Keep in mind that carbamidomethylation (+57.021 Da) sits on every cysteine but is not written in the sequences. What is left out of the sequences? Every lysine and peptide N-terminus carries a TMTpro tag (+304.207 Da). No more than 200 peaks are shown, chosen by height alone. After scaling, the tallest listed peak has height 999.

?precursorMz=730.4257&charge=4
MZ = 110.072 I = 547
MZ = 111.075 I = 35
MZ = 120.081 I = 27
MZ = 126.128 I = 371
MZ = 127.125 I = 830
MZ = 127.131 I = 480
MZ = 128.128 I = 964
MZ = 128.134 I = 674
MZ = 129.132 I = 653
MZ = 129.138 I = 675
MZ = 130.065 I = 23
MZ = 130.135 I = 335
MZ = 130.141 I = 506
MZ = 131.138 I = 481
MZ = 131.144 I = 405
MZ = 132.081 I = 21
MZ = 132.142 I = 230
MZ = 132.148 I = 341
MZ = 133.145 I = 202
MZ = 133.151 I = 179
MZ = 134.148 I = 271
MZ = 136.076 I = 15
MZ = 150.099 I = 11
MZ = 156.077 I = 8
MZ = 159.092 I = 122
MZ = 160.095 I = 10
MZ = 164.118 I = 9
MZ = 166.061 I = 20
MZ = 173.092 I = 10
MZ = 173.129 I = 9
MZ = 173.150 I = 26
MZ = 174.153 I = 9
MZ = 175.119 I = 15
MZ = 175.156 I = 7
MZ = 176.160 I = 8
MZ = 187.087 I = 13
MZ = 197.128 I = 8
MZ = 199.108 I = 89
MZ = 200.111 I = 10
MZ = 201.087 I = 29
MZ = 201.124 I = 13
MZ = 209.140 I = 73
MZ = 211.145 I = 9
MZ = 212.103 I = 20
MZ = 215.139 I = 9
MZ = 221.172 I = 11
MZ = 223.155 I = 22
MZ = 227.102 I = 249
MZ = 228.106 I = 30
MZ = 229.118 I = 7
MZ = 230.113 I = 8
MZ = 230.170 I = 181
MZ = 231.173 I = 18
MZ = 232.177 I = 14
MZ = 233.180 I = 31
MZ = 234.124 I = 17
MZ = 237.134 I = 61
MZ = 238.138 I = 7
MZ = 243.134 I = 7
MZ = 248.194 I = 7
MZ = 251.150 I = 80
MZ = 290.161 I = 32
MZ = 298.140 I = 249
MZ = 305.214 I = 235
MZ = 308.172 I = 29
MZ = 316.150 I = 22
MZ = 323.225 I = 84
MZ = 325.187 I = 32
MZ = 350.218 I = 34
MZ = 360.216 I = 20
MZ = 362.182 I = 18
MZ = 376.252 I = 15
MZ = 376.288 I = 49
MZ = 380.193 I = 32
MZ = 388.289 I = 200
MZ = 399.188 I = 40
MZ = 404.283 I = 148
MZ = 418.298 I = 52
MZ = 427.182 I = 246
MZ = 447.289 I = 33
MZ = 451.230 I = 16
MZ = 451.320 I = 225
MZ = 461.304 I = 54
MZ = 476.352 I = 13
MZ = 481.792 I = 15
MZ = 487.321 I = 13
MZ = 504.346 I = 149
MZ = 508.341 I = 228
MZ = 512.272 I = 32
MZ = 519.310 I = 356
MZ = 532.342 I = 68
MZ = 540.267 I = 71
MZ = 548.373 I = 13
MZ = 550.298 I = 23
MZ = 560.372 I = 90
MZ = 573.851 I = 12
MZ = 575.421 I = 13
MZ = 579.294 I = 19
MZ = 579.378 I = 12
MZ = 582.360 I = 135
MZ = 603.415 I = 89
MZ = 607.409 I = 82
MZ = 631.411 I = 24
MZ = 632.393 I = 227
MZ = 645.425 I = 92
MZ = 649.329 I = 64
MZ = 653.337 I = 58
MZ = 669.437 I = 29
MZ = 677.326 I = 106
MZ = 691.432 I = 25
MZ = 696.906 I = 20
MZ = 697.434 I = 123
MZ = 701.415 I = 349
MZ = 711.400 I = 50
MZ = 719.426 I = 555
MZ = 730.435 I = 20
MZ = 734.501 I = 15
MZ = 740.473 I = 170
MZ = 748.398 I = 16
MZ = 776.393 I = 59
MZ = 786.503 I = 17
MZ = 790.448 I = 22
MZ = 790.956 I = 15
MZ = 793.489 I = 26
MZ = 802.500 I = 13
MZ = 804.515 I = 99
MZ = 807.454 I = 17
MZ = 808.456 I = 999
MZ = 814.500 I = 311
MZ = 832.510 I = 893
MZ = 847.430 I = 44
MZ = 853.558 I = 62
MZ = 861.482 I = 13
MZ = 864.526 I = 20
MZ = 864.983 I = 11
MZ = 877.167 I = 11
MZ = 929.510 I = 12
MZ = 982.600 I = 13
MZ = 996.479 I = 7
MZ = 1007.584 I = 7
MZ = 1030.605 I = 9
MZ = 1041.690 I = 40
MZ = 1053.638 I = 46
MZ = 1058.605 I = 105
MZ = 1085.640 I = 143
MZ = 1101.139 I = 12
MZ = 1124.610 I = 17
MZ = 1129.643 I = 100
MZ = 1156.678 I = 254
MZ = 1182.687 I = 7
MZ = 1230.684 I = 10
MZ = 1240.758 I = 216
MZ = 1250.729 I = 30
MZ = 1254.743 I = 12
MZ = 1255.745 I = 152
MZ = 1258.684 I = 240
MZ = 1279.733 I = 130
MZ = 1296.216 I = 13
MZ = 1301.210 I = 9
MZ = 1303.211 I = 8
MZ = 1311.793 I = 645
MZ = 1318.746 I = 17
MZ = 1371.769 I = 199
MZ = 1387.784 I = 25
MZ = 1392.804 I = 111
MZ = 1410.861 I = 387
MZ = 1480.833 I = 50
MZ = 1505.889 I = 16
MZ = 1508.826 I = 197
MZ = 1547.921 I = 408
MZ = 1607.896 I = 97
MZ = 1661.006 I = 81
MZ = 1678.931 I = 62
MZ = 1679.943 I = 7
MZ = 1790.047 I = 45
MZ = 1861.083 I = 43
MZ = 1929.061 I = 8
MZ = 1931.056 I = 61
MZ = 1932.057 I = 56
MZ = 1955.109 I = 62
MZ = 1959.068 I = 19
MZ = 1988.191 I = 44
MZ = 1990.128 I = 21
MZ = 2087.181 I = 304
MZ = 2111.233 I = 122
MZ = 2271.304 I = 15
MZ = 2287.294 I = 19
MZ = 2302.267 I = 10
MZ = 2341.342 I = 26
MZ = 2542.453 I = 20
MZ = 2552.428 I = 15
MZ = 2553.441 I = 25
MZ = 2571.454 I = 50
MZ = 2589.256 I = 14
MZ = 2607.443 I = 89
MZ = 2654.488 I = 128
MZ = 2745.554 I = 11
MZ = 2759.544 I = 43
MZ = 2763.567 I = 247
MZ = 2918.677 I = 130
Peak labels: 451.320 y1+, 582.360 y2+, 711.400 y3+, 808.456 y4+, 1240.758 y5+, 1311.793 y6+, 1410.861 y7+, 1547.921 y8+, 1661.006 y9+, 1790.047 y10+, 1861.083 y11+, 1990.128 y12+, 2087.181 y13+, 2287.294 y15+, 404.283 b1+, 519.310 b2+, 632.393 b3+, 719.426 b4+, 832.510 b5+, 1058.605 b7+, 1129.643 b8+, 1258.684 b9+, 1371.769 b10+, 1508.826 b11+, 1607.896 b12+, 1678.931 b13+, 2111.233 b14+, 790.448 y4-H2O+, 701.415 b4-H2O+, 814.500 b5-H2O+, 376.288 a1+, 691.432 a4+, 804.515 a5+, 1030.605 a7+, 1230.684 a9+, 1480.833 a11+, 730.435 prec++++, 2918.677 prec+, 173.092 int. EA-CO, 173.129 int. IS-CO, 199.108 int. PE-CO, 201.087 int. EA, 201.124 int. IS, 209.140 int. HV-CO, 211.145 int. LP, 215.139 int. EL-CO, 223.155 int. LH-CO, 227.102 int. PE, 229.118 int. DI, 237.134 int. HV, 243.134 int. EL, 251.150 int. LH, 298.140 int. PEA, 308.172 int. HVA, 316.150 int. DIS, 350.218 int. LHV, 362.182 int. ELH-H2O, 380.193 int. ELH, 427.182 int. PEAE, 451.230 int. AELH, 476.352 int. AK-CO, 504.346 int. AK, 540.267 int. PEAEL, 603.415 int. VAK, 677.326 int. PEAELH, 740.473 int. HVAK, 110.072 imm(H), 305.214 tag ion, 126.128 reporter, 127.125 reporter, 127.131 reporter, 128.128 reporter, 128.134 reporter, 129.132 reporter, 129.138 reporter, 130.135 reporter, 130.141 reporter, 131.138 reporter, 131.144 reporter, 132.142 reporter, 132.148 reporter, 133.145 reporter, 133.151 reporter, 134.148 reporter, 111.075 imm(H) 13C, 200.111 int. PE-CO 13C, 228.106 int. PE 13C, 238.138 int. HV 13C, 1679.943 b13+ 13C
Match: VDISLPEAELHVAKPEMK (50%) / VDLSLPEAELHVAKPEMK (50%)
I/L variants: identical fragment masses.
Observed mass: 2917.674 Da

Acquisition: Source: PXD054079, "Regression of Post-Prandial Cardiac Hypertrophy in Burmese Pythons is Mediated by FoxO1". The sample comes from Python bivittatus. Sample details: material: heart ventricle tissue; mixed: pooled feeding timepoints (TMT multiplex). Protease for the digest: trypsin. The mass spectrometer used for acquisition was Q Exactive HF-X. Note that fragments of known charge are reported as if singly charged.